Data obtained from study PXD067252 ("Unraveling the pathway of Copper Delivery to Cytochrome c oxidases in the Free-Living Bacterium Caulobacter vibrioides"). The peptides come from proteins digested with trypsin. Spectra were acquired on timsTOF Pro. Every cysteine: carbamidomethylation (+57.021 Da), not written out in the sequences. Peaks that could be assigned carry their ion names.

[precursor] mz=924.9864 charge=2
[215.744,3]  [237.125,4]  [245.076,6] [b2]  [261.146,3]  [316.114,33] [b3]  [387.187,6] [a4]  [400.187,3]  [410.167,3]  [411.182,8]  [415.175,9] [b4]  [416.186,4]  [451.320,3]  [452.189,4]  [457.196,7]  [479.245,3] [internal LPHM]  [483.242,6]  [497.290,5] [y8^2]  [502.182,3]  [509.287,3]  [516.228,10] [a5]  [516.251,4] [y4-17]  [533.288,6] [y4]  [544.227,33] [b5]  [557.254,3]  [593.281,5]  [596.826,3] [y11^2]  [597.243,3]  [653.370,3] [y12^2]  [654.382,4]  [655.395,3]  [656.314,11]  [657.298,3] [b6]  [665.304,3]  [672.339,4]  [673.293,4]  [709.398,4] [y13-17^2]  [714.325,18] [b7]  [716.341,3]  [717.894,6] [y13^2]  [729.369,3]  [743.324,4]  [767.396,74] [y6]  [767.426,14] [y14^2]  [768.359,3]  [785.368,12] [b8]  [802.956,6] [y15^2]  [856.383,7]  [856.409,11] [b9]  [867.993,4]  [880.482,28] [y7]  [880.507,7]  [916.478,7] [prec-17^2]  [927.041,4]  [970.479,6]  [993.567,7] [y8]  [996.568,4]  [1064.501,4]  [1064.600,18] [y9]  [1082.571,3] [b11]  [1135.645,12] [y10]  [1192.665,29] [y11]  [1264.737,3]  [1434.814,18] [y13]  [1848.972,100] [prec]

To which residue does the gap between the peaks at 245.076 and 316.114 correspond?
The difference is 71.038, which corresponds to alanine (A), residue mass 71.037.

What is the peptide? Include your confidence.
DEAVEIGAALLPHMLNR - confident

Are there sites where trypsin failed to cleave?
None were missed.

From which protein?
Lipopolysaccharide biosynthesis protein (CCNA_00667, A0A0H3C6B7), residues 191 to 207.

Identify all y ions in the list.
y4, y6, y7, y8, y9, y10, y11, y12, y13, y14 and y15.

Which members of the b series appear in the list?
b2, b3, b4, b5, b6, b7, b8, b9 and b11.